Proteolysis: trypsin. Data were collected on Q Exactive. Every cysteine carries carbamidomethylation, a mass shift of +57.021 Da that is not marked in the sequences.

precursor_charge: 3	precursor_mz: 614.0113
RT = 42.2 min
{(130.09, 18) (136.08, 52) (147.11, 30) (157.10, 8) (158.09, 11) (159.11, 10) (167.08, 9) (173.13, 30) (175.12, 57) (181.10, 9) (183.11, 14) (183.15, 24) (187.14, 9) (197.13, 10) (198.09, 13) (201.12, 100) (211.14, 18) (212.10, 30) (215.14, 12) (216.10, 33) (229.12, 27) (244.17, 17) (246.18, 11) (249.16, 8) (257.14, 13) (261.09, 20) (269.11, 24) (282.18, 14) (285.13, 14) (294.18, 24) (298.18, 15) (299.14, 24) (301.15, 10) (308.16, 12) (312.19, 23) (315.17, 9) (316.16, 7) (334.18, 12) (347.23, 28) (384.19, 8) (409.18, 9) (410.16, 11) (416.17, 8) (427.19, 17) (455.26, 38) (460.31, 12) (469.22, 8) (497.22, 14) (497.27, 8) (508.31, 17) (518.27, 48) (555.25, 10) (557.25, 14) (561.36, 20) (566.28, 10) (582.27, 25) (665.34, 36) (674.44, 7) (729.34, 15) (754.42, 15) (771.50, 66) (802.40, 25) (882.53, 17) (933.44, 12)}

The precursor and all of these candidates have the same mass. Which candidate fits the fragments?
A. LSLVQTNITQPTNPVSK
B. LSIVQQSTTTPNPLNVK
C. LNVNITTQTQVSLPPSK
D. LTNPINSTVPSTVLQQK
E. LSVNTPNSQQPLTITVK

E, peptide LSVNTPNSQQPLTITVK. Matching the b and y ions to the spectrum gives 2 for A, 3 for B, 1 for C, 2 for D and 8 for E.

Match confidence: 0.99
Matched peaks: 147.11: y1 | 246.18: y2 | 347.23: y3 | 460.31: y4 | 561.36: y5 | 674.44: y6 | 771.50: y7 | 201.12: b2 | 130.09: y1-NH3 | 882.53: y8-NH3 | 183.11: b2-H2O | 282.18: b3-H2O | 497.27: b5-H2O | 173.13: a2 | 294.18: int. PLT-H2O | 299.14: int. PNS | 301.15: int. SVN | 312.19: int. PLT | 315.17: int. VNT | 427.19: int. NTPN | 555.25: int. PNSQQ